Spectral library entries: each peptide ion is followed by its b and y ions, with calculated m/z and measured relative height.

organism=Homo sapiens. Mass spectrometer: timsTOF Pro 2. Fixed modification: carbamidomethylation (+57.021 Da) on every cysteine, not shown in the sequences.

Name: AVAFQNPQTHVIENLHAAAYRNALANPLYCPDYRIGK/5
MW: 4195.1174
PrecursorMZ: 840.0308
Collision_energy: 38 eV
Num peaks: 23
242.150 35 b3
318.695 47 y5++
389.218 27 b4
424.735 49 y7++
504.750 33 y8++
517.277 24 b5
586.282 34 y9++
631.320 26 b6
636.383 19 y5
691.350 30 y11++
748.372 40 y12++
751.410 30 y6
775.392 46 b14++
783.890 35 y13++
840.432 100 y14++
848.462 76 y7
900.463 20 b16++
971.500 35 b18++
1008.493 20 y8
1171.556 18 y9
1315.683 29 b24++
1324.182 9 y23++
1351.202 27 b25++

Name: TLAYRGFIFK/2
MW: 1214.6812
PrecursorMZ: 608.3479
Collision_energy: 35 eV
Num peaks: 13
294.181 83 y2
407.265 45 y3
449.239 34 b4
605.341 54 b5
611.355 39 y5
662.362 17 b6
767.456 32 y6
809.430 39 b7
922.515 100 b8
930.520 45 y7
1001.557 37 y8
1069.583 67 b9
1114.641 20 y9

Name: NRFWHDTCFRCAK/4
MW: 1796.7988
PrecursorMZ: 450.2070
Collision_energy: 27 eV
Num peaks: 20
218.150 35 y2
271.151 43 b2
371.183 45 b5++
378.181 53 y3
418.220 43 b3
421.194 56 y6++
428.696 59 b6++
471.718 50 y7++
529.231 100 y8++
534.282 25 y4
559.235 72 b8++
597.761 85 y9++
604.299 62 b4
681.350 38 y5
690.800 53 y10++
841.381 35 y6
842.385 36 y12++
856.385 25 b6
942.428 40 y7
1057.455 44 y8

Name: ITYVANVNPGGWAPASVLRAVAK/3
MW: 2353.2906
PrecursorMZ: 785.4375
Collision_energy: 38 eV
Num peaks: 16
378.202 76 b3
506.319 99 y10++
541.838 79 y11++
662.351 79 b6
740.425 46 y15++
761.419 69 b7
797.447 63 y16++
843.541 41 y8
846.981 55 y17++
875.462 90 b8
904.002 67 y18++
939.521 77 y19++
989.055 100 y20++
1011.631 70 y10
1070.587 31 y21++
1082.668 36 y11

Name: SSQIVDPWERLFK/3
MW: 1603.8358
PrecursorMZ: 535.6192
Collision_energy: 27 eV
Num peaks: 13
303.130 7 b3
416.214 28 b4
488.274 100 y7++
545.788 38 y8++
595.322 46 y9++
651.864 49 y10++
692.409 31 y5
715.893 41 y11++
759.409 45 y12++
878.488 34 y6
975.541 26 y7
1090.568 17 y8
1189.636 38 y9